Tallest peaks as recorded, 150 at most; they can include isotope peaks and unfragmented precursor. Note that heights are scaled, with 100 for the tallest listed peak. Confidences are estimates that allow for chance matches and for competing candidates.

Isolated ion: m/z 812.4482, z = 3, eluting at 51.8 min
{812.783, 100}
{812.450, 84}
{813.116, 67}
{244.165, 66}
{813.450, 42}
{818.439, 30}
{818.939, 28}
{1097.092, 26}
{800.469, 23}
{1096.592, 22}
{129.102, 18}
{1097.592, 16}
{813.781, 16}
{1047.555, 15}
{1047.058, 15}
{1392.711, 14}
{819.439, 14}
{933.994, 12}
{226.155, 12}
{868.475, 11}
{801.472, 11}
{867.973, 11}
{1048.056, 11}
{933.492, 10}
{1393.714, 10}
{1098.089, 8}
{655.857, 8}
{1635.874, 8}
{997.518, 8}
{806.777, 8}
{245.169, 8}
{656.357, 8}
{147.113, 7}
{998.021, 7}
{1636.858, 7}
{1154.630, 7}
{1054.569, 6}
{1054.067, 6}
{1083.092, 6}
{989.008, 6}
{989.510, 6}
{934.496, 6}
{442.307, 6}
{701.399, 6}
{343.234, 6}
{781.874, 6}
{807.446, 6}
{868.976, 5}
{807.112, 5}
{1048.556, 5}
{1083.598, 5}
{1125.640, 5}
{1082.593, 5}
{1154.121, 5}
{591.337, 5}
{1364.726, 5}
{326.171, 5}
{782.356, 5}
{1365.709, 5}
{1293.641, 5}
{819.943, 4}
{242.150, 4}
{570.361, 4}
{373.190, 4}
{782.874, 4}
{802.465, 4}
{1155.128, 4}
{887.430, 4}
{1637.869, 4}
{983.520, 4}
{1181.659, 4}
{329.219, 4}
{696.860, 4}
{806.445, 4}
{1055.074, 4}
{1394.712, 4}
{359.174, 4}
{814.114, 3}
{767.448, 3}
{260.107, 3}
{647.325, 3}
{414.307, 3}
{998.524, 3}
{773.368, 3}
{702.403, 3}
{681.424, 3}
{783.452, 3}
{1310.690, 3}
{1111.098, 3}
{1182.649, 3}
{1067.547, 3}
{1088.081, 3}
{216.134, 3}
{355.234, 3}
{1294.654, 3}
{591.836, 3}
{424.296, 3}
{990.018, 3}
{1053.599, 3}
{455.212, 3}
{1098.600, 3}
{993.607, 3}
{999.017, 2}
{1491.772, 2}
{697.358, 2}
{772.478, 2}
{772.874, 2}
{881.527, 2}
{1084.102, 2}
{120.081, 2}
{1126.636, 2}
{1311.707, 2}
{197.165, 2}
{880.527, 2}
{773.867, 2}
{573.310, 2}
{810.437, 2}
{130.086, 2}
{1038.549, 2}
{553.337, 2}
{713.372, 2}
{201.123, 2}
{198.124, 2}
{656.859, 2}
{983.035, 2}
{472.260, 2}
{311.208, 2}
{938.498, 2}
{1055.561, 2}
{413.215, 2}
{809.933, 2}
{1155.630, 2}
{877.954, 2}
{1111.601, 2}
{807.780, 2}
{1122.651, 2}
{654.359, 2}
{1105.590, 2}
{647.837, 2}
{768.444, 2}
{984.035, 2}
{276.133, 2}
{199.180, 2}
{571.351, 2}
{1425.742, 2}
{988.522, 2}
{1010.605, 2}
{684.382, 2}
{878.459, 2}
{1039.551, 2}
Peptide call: KSLLQMVPLDEGASERPLQVPK, probability 0.99
Modified residues: none
Chemical formula: C107H183N29O33S
Calculated mass: 2434.3254 Da
Matched intensity: 84%
Bond coverage: 16 of 21
From protein: Inositol polyphosphate 5-phosphatase OCRL (OCRL, Q01968)
Neutral mass: 2434.323 Da
Explained peaks: 129.10 [y1-18] | 130.09 [y1-17] | 147.11 [y1] | 198.12 [b2-18] | 201.12 [internal SL] | 216.13 [b2] | 226.16 [y2-18] | 242.15 [internal LQ] | 244.17 [y2] | 245.17 [y2 13C] | 260.11 [internal QM] | 311.21 [b3-18] | 326.17 [internal PLD] | 329.22 [b3] | 343.23 [y3] | 355.23 [internal LLQ] | 359.17 [internal QMV] | 373.19 [internal LQM] | 414.31 [a4] | 424.30 [b4-18] | 442.31 [b4] | 455.21 [internal PLDE] | 472.26 [internal LQMV] | 553.34 [b5-17] | 570.36 [b5] | 591.34 [y11^2] | 591.84 [y11^2 13C] | 647.84 [b12-17^2] | 655.86 [y12^2] | 656.36 [y12^2 13C] | 656.86 [y12^2 13C2] | 681.42 [y6] | 684.38 [b6-17] | 701.40 [b6] | 702.40 [b6 13C] | 713.37 [y13^2] | 772.48 [a7] | 783.45 [b7-17] | 800.47 [b7] | 801.47 [b7 13C] | 806.45 [precursor-18^3] | 806.78 [precursor-17^3] | 807.11 [precursor-17^3 13C] | 807.45 [precursor-17^3 13C2] | 807.78 [precursor-17^3 13C3] | 809.93 [y15-17^2] | 810.44 [y15-17^2 13C] | 812.45 [precursor^3] | 812.78 [precursor^3 13C] | 813.12 [precursor^3 13C2] | 813.45 [precursor^3 13C3] | 818.44 [y15^2] | 818.94 [y15^2 13C] | 819.44 [y15^2 13C2] | 819.94 [y15^2 13C3] | 867.97 [y16^2] | 868.48 [y16^2 13C] | 868.98 [y16^2 13C2] | 877.95 [b16^2] | 878.46 [b16^2 13C] | 933.49 [y17^2] | 933.99 [y17^2 13C] | 934.50 [y17^2 13C2] | 983.04 [b18^2] | 988.52 [y18-18^2] | 989.01 [y18-17^2] | 989.51 [y18-17^2 13C] | 990.02 [y18-17^2 13C2] | 997.52 [y18^2] | 998.02 [y18^2 13C] | 998.52 [y18^2 13C2] | 999.02 [y18^2 13C3] | 1010.61 [b9] | 1038.55 [b19-17^2] | 1047.06 [b19^2] | 1047.56 [b19^2 13C] | 1048.06 [b19^2 13C2] | 1048.56 [b19^2 13C3] | 1053.60 [y9] | 1054.07 [y19^2] | 1054.57 [y19^2 13C] | 1055.07 [y19^2 13C2] | 1088.08 [b20-17^2] | 1096.59 [b20^2] | 1097.09 [b20^2 13C] | 1097.59 [b20^2 13C2] | 1098.09 [b20^2 13C3] | 1125.64 [b10] | 1126.64 [b10 13C] | 1154.12 [y21^2] | 1154.63 [y21^2 13C] | 1155.13 [y21^2 13C2] | 1155.63 [y21^2 13C3] | 1181.66 [y11] | 1310.69 [y12] | 1364.73 [b13-18] | 1365.71 [b13-17] | 1425.74 [y13] | 1635.87 [y15]

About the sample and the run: The analysed material came from Homo sapiens. Fragmentation method: HCD.